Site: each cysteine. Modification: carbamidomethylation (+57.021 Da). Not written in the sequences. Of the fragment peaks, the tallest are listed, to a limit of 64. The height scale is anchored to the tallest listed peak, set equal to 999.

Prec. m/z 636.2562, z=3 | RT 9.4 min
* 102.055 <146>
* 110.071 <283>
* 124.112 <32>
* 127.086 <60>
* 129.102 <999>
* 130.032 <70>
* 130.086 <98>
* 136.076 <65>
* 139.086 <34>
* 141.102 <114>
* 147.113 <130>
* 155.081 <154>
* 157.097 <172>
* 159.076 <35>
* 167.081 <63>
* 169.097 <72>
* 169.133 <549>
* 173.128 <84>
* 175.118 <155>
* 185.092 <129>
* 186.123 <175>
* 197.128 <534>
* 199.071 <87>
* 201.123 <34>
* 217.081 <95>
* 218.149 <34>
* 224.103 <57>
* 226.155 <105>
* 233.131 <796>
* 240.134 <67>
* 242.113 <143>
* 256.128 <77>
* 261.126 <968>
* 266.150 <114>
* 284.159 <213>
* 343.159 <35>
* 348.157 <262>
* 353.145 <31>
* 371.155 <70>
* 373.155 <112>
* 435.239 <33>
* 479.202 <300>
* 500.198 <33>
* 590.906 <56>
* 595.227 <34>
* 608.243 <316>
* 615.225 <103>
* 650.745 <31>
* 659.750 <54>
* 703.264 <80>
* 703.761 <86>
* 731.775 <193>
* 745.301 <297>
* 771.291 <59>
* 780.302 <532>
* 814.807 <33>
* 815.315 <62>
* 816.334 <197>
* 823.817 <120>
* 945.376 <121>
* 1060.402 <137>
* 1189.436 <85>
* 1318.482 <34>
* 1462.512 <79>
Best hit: M[Oxidation]LSPGSEEDEAHEGCSR
Posterior probability: 99%
PTMs: oxidation on M1 | Molecular formula: C73H115N23O33S2 | Precursor error: -0.1 ppm | Share of listed intensity explained: 71% | Bond coverage: 13 of 16 | Protein: Synaptotagmin-7 (SYT7, O43581) | Species: Homo sapiens | Measured neutral mass: 1905.747 Da
Ion assignments:
- 261.126: b2
- 233.131: a2
- 197.128: b2-CH4SO
- 780.302: y14²⁺
- 608.243: y5
- 479.202: y4
- 745.301: y6
- 110.071: immonium H
- 348.157: b3
- 284.159: b3-CH4SO
- 816.334: y7
- 731.775: y13²⁺
- 157.097: int SP-CO
- 175.118: y1
- 155.081: int PG
- 102.055: immonium E
- 242.113: int SPG
- 1060.402: y9
- 185.092: int SP
- 945.376: y8
- 823.817: y15²⁺
- 373.155: y6²⁺
- 615.225: int PGSEED
- 217.081: int SE
- 199.071: int SE-H2O
- 703.761: y12²⁺ M+1
- 1189.436: y10
- 173.128: int LS-CO
- 703.264: y12²⁺
- 371.155: int PGSE
- 167.081: int SP-H2O
- 815.315: y15-H2O²⁺ M+1
- 127.086: int PG-CO
- 771.291: y14-H2O²⁺
- 224.103: int SPG-H2O
- 659.750: y11²⁺
- 1318.482: y11
- 201.123: int LS
- 595.227: y10²⁺
- 500.198: int PGSEE
- 814.807: y15-H2O²⁺
- 650.745: y11-H2O²⁺

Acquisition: The sample analysed here came from Homo sapiens. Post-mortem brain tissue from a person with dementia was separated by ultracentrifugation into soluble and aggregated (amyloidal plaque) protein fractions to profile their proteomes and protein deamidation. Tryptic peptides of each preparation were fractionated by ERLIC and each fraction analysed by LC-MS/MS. Conditions of this sample: run type: fraction series; material: post-mortem brain tissue; clinical group: dementia; fraction: ERLIC fraction 12. Precursor fragmentation: HCD.